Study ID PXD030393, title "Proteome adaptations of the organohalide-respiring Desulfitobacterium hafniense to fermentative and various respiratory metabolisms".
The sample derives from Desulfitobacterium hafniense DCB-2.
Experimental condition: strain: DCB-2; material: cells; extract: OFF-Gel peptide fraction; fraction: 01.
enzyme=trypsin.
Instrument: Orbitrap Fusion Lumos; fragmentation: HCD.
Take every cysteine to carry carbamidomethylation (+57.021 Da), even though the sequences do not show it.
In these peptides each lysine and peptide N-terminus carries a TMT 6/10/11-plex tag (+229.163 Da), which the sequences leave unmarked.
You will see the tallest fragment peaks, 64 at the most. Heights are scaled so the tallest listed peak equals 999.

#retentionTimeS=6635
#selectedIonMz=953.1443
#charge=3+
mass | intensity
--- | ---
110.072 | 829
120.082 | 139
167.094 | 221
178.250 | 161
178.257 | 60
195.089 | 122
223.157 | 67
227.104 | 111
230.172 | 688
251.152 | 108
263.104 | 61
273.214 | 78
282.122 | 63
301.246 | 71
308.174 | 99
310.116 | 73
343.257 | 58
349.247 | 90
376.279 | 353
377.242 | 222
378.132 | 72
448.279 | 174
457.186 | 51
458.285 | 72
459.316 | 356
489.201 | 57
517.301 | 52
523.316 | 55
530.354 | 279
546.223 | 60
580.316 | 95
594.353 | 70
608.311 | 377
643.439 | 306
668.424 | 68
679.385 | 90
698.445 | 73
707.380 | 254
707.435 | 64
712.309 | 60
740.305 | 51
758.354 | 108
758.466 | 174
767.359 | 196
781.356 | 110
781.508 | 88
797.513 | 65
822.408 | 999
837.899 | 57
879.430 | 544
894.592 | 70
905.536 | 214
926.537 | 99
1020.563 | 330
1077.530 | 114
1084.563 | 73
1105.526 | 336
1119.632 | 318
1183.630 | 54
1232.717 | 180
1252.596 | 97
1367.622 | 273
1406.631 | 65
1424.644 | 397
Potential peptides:
  FACVDGPEFDGHLVDFDLAM[+15.9949]K - 0.99
PTMs: oxidation on M20; Calculated monoisotopic mass: 2856.3868 Da; Error: +8.5 ppm; Explained intensity: 87%; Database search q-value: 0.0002; Taxon: Desulfitobacterium hafniense; Observed mass: 2856.411 Da; Stretches of unproven order: P7-E8, D15-D17
Annotated peaks:
110.072 immonium H
120.082 immonium F
167.094 int(GH-CO)
195.089 int(GH)
223.157 int(HL-CO)
227.104 int(PE)
230.172 tag ion
251.152 int(HL)
263.104 int(FD)
308.174 int(GHL)
310.116 int(DGH)
349.247 a1
376.279 y1
377.242 b1
378.132 int(DFD)
448.279 b2
457.186 int(FDGH)
459.316 y2-CH4SO
489.201 int(PEFD)
523.316 y2
530.354 y3-CH4SO
546.223 int(PEFDG)
580.316 a3
594.353 y3
608.311 b3
643.439 y4-CH4SO
679.385 a4
707.380 b4
707.435 y4
758.466 y5-CH4SO
781.356 b12^2
822.408 b5
837.899 b13^2
879.430 b6
905.536 y6-CH4SO
1020.563 y7-CH4SO
1077.530 a8
1084.563 y7
1105.526 b8
1119.632 y8-CH4SO
1183.630 y8
1232.717 y9-CH4SO
1252.596 b9
1367.622 b10
1406.631 b11-H2O
1424.644 b11